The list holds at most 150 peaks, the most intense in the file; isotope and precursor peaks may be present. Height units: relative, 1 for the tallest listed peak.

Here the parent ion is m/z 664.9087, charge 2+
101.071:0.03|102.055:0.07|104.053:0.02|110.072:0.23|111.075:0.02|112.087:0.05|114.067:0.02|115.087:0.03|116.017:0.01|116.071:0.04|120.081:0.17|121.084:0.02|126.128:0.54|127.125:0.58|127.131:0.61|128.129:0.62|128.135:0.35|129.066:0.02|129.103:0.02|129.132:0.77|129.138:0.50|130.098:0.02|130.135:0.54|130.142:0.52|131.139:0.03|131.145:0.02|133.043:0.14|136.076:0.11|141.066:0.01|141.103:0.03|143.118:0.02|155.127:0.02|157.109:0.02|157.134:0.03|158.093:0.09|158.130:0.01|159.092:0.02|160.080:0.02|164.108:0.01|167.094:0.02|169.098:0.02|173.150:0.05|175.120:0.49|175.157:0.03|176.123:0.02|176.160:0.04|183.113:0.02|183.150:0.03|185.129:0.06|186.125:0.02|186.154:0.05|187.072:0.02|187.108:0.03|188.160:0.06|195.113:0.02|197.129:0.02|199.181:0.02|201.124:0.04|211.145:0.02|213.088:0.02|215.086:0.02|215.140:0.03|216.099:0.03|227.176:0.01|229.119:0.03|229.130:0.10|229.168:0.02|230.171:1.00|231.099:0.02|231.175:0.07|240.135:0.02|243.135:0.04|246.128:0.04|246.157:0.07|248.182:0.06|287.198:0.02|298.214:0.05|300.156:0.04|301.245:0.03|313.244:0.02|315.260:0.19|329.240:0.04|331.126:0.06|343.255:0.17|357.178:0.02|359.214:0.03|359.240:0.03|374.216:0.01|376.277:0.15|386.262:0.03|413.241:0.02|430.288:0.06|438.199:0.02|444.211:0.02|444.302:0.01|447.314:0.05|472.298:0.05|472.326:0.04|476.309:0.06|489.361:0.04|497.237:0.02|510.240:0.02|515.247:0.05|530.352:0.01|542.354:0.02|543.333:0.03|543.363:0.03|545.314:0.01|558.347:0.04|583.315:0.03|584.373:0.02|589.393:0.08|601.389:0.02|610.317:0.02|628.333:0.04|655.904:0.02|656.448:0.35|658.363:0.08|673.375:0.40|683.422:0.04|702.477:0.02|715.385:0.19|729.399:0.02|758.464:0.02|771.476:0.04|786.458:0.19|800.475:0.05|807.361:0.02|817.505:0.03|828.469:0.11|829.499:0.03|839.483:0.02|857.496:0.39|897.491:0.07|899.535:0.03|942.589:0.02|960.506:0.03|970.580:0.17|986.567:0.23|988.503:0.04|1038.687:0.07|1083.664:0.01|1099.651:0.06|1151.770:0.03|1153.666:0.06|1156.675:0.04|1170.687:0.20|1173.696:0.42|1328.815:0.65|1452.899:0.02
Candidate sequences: {"[TMT6plex]-ISQDLALIAR": "99%"}
Formula: C56[13C]4H106N15[15N]O17
Calculated mass: 1327.8026 Da
Error: +0.2 ppm
Share of listed intensity explained: 70%
Bond coverage: 9 of 9
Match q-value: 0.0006
Precursor neutral mass: 1327.803 Da
Residues whose order the peaks leave open: none
Fragment annotation:
101.071: imm Q
112.087: imm R-NH3
126.128: reporter ion
127.125: reporter ion
127.131: reporter ion
128.129: reporter ion
128.135: reporter ion
129.132: reporter ion
129.138: reporter ion
130.135: reporter ion
130.142: reporter ion
131.139: reporter ion
131.145: reporter ion
157.109: y1-H2O
158.093: y1-NH3
175.120: y1
176.123: y1 isotope
229.130: y2-NH3
230.171: whole tag
231.175: whole tag isotope
246.157: y2
298.214: internal-LAL
300.156: internal-DLA
315.260: a1
331.126: internal-SQD
343.255: b1
357.178: internal-QDL
359.240: y3
413.241: internal-DLAL
430.288: b2
444.211: internal-SQDL
472.326: y4
530.352: a3
543.363: y5
558.347: b3
655.904: p-H2O 2+
656.448: y6
673.375: b4
758.464: a5
771.476: y7
786.458: b5
829.499: a6
839.483: b6-H2O
857.496: b6
899.535: y8
942.589: a7
970.580: b7
986.567: y9
1083.664: b8
1328.815: p

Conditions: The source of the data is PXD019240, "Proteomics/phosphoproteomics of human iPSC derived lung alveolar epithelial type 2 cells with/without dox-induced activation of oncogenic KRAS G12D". Species of origin: Homo sapiens. The protein sample was treated with trypsin for digestion. Acquired on Q Exactive HF-X. Charge deconvolution was applied to those fragments whose charge was readable.